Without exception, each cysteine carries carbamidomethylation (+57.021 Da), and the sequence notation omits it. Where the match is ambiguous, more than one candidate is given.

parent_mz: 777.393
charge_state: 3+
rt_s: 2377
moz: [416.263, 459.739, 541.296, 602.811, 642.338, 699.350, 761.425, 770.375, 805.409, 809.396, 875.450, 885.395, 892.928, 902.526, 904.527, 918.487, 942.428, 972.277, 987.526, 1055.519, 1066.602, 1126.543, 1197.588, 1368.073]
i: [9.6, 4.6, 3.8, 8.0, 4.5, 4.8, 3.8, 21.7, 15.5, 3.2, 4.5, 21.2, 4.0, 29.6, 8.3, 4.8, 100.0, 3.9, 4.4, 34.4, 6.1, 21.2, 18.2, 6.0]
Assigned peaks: 416.263: y4, 541.296: b5, 642.338: b6, 699.350: y7, 770.375: y8, 805.409: b7, 885.395: y9, 918.487: b8, 942.428: y10, 987.526: b9-H2O, 1055.519: y11, 1126.543: y12, 1197.588: y13
Proposed peptide: VQLAETYLSQAALGDAN(-17.03)ADAIGR (prob. 0.70) or something else (prob. 0.30)

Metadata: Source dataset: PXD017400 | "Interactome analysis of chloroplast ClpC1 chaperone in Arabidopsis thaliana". The sample comes from Arabidopsis thaliana. Sample details: material: rosette leaf, StrepTactin affinity eluate. Proteins were digested with trypsin. Spectra from Q Exactive.